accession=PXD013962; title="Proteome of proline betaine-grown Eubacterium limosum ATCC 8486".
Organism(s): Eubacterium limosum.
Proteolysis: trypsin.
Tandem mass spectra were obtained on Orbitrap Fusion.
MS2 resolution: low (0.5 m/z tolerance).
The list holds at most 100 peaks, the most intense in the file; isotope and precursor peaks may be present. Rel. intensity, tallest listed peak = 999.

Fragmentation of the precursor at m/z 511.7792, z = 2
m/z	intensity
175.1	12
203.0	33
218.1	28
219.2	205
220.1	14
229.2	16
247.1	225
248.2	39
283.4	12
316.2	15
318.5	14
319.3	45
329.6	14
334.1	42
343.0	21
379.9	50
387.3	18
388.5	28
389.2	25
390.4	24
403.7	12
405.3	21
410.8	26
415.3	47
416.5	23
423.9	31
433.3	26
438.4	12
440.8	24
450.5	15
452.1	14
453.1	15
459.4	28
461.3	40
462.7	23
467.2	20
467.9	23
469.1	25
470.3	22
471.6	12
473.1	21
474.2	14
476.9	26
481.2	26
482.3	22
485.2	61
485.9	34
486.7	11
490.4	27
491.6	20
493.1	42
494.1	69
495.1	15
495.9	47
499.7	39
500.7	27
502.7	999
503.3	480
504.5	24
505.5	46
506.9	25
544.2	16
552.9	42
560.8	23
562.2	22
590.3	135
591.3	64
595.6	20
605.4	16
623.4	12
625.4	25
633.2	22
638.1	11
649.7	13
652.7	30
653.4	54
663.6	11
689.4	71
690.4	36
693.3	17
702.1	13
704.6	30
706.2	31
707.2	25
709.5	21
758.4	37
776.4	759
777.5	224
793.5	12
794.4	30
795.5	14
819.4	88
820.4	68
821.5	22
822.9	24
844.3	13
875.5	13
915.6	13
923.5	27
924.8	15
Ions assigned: 218.1 y2, 219.2 a2, 247.1 b2, 319.3 y3, 405.3 a4, 415.3 b4-H2O, 433.3 b4, 461.3 y5, 502.7 parent-H2O^2, 562.2 b5, 590.3 y6, 591.3 y6 M+1, 689.4 y7, 690.4 y7 M+1, 758.4 y8-H2O, 776.4 y8, 777.5 y8 M+1, 923.5 y9
Ranking: {"VFSVEAATAK": "99%"}
Modified residues: none
Precursor mass error: -0.6 ppm
Intensity explained: 54%
Bond coverage: 7 of 9
Species: Eubacterium limosum
Measured neutral mass: 1021.544 Da
Residues whose order the peaks leave open: A9-K10